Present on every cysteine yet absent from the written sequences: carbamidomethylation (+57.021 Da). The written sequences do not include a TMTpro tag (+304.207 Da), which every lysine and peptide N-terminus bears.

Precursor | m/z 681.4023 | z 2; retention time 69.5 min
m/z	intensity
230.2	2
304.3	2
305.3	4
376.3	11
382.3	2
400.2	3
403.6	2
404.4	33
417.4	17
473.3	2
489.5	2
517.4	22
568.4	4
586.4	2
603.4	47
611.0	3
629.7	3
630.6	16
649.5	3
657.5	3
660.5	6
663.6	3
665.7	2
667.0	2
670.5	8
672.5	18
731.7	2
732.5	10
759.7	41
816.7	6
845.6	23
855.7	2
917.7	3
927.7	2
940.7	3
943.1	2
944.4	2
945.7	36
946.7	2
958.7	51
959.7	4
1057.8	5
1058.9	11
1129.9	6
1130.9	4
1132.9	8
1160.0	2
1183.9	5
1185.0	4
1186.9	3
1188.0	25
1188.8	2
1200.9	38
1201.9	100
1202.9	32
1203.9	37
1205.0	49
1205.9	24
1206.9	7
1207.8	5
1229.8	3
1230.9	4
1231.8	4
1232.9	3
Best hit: VILEGELER
Confidence: high, 99%
Other contenders: none found
Modified residues: only the fixed ones
Formula: C54[13C]7H105N13[15N]2O19
Matched intensity: 49%
Peptide ends: one end was not made by the enzyme
Fragment assignments: {"304.3": "y2", "376.3": "a1", "404.4": "b1", "417.4": "y3", "517.4": "b2", "586.4": "y5-NH3", "603.4": "y5", "630.6": "b3", "672.5": "parent-H2O^2", "731.7": "a4", "732.5": "y6", "759.7": "b4", "816.7": "b5", "845.6": "y7", "917.7": "a6", "927.7": "b6-H2O", "940.7": "y8-H2O", "945.7": "b6", "946.7": "b6 isotope", "958.7": "y8", "959.7": "y8 isotope", "1058.9": "b7", "1188.0": "b8"}

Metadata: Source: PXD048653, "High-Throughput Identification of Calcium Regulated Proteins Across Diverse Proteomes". Organism(s): Homo sapiens. Proteome integral solubility alteration (PISA) thermal stability assays were used to find proteins whose thermostability changes with calcium, across human cell lysate, yeast lysate and mouse mitochondria. In these runs, HEK293T lysates treated with EGTA, calcium, magnesium or calcium plus magnesium were heated over a 42-62 °C gradient, and the soluble fractions were TMTpro-multiplexed and fractionated. Sample conditions: strain: HEK293T; material: cell lysate, soluble fraction after heating; treatment: thermal gradient 42-62 °C (PISA). Protease: trypsin. Instrument and fragmentation method: Orbitrap Eclipse, CID. Expect fragment mass errors of up to 0.5 m/z.